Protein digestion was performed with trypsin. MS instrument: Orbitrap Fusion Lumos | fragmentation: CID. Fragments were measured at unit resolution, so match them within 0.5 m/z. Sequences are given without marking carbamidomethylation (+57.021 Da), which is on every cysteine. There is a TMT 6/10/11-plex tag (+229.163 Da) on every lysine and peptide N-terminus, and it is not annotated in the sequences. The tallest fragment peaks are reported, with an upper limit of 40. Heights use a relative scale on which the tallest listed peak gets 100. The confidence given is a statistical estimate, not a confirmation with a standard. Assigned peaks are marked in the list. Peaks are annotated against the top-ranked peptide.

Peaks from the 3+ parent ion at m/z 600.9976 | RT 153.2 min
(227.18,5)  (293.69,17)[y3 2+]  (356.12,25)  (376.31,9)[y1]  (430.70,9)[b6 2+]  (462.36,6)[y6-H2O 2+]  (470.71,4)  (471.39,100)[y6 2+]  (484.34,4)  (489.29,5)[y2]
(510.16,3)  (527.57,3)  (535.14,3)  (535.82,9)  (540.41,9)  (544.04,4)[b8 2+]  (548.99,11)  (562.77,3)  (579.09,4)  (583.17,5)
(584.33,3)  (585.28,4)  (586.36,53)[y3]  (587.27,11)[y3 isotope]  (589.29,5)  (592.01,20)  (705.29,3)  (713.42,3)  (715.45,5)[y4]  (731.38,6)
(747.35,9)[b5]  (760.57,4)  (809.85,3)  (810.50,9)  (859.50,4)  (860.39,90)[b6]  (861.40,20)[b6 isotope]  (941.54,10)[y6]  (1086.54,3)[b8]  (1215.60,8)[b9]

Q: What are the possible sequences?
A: GAEEMLPEEPLK 0.99

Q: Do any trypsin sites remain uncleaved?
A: Zero missed sites.

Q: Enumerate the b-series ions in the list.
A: b5, b6, b8 and b9.